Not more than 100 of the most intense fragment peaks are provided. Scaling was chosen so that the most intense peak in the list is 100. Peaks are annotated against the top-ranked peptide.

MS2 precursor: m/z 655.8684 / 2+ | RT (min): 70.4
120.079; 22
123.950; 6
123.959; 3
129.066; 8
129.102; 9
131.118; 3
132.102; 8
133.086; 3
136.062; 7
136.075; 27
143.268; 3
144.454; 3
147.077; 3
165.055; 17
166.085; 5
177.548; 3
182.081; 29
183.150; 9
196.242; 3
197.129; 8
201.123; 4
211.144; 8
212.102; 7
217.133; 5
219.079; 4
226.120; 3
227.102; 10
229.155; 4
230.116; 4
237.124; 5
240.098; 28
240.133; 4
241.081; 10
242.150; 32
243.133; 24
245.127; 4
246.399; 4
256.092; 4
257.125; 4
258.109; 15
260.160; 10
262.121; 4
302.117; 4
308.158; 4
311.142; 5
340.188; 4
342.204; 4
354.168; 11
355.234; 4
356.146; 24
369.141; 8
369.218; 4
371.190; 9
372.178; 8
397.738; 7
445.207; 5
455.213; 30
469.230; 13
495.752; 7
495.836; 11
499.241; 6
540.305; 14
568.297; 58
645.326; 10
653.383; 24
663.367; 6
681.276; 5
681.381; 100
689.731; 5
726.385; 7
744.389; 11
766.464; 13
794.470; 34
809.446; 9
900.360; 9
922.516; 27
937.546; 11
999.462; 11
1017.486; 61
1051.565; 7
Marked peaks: 132.10 y1 | 260.16 y2 | 211.14 b2 | 340.19 b3 | 469.23 b4 | 568.30 b5 | 681.38 b6 | 794.47 b7 | 922.52 b8 | 1051.57 b9 | 242.15 y2-H2O | 243.13 y2-NH3 | 371.19 y3-H2O | 372.18 y3-NH3 | 663.37 b6-H2O | 183.15 a2 | 540.31 a5 | 653.38 a6 | 342.20 internal EVL | 355.23 internal LLQ | 356.15 internal PEE | 455.21 internal PEEV
Possible peptides: {"LPEEVLLQEQL": "99%"}
Theoretical neutral mass: 1309.7129 Da
Error: +7.1 ppm
Matched intensity: 48%
Bonds covered: 9 of 10
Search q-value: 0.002
From protein: Zinc finger protein 543 (ZNF543, Q08ER8)
Location: 98-108
Species: Homo sapiens

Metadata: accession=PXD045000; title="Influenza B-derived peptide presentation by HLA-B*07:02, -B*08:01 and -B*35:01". Species of origin: Homo sapiens. The spectra come from peptides that were not subjected to protease digestion. Instrument | Q Exactive.